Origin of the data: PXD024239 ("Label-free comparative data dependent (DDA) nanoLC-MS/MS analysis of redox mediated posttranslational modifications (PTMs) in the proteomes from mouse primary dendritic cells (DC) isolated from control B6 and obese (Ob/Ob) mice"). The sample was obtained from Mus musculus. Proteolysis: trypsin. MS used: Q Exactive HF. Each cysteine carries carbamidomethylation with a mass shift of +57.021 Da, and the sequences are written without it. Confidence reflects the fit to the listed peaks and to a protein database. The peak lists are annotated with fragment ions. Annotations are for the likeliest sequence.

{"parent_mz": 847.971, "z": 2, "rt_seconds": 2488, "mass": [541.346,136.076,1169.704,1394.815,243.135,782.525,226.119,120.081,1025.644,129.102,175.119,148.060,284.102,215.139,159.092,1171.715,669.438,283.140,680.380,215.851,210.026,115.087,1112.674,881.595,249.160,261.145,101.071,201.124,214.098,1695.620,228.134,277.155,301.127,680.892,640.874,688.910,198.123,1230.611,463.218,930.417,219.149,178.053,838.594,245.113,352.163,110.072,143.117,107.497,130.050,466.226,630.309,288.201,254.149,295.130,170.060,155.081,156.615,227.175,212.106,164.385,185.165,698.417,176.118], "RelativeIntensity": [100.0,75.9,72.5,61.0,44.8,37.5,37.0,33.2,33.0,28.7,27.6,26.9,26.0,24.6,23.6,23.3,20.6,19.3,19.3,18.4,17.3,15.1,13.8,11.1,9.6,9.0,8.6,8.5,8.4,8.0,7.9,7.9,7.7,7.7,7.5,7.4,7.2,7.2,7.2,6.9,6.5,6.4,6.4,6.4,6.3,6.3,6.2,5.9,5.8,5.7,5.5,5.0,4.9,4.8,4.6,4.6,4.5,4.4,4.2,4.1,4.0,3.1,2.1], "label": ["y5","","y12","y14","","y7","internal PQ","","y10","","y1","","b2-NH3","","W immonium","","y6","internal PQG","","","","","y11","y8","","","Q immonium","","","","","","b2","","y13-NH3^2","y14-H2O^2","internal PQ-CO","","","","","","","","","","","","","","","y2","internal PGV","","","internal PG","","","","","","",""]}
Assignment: WNPQGSGSVLKPGVLR
How sure: near certain, 99%
Calculated mass: 1693.9264 Da
Intensity explained: 51%
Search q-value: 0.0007
Protein's organism: Mus musculus
Precursor neutral mass: 1693.927 Da
Order taken from the database: W1-N2, P3-Q4, G7-S8, P12-V14